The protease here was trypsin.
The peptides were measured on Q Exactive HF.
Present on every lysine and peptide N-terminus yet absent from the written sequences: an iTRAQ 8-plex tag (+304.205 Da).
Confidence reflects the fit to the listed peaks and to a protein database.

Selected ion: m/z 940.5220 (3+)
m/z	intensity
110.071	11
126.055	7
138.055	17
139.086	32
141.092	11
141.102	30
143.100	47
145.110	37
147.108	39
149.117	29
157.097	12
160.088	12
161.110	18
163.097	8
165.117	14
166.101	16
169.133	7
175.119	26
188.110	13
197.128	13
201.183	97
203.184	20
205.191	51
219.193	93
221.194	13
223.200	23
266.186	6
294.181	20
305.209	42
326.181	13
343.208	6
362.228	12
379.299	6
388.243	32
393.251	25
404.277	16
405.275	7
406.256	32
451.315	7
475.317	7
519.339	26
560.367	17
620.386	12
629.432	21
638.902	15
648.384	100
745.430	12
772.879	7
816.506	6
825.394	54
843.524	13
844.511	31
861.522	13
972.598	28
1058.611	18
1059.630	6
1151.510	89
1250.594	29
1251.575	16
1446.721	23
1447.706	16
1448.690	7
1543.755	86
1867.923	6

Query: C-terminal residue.
R, that is, arginine.

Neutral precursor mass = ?
2818.544 Da, obtained as 3 × (m/z − 1.00728).

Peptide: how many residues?
20 residues long.

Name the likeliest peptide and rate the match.
TLEPVKPPVVPNDYMTSPAR [99%]

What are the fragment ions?
  175.12 y1 +R
  343.21 y3 +PA
  825.39 y7
  1151.51 y10 +PND
  1250.59 y11 +V
  1446.72 y13 +PV
  1543.76 y14 +P
  406.26 b1 +T
  519.34 b2 +L
  648.38 b3 +E
  745.43 b4 +P
  844.51 b5 +V
  638.90 b6(2+) +K
  326.18 y3-NH3
  620.39 a3
  816.51 a5
  294.18 internal PPV
  393.25 internal PPVV
  305.21 whole tag